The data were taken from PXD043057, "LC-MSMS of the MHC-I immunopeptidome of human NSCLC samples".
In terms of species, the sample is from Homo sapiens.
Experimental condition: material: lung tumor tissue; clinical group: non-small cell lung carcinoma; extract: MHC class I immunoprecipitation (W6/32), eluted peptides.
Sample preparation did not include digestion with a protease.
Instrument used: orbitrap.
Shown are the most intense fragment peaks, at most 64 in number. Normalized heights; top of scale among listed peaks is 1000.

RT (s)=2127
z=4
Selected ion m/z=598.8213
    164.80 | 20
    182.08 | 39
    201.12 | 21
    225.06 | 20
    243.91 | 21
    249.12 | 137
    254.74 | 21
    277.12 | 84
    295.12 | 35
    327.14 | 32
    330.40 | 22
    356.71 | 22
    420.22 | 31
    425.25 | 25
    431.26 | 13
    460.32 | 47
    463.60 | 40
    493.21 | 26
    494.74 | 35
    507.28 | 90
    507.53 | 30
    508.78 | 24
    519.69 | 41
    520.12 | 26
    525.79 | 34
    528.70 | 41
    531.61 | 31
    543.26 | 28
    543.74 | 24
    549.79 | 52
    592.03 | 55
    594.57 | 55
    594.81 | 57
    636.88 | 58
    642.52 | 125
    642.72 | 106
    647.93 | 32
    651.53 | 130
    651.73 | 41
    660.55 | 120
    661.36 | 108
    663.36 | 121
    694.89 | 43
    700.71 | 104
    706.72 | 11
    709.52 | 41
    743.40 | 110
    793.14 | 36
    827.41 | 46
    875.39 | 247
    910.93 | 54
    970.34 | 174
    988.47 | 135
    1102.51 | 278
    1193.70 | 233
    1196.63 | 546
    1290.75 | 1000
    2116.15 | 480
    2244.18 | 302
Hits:
- FETRPEDLNPPKEEHIGKKK, 0.90
Calculated monoisotopic mass: 2391.2547 Da | Error: +0.6 ppm | Intensity explained: 56% | Bond coverage: 6 of 19 | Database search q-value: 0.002 | Protein match: SH3 and PX domain-containing protein 2B (SH3PXD2B, A1X283) | Species: Homo sapiens | Order not fixed by the main ion series: F1-E2, T3-D7, P11-I16, G17-K20
Assignments: 249.12: a2, 277.12: b2, 460.32: y4, 494.74: b8²⁺, 594.57: p-NH3⁴⁺, 636.88: y11-H2O²⁺, 875.39: b7, 988.47: b8, 1102.51: b9, 1193.70: y10, 1196.63: p²⁺, 1290.75: y11, 2116.15: y18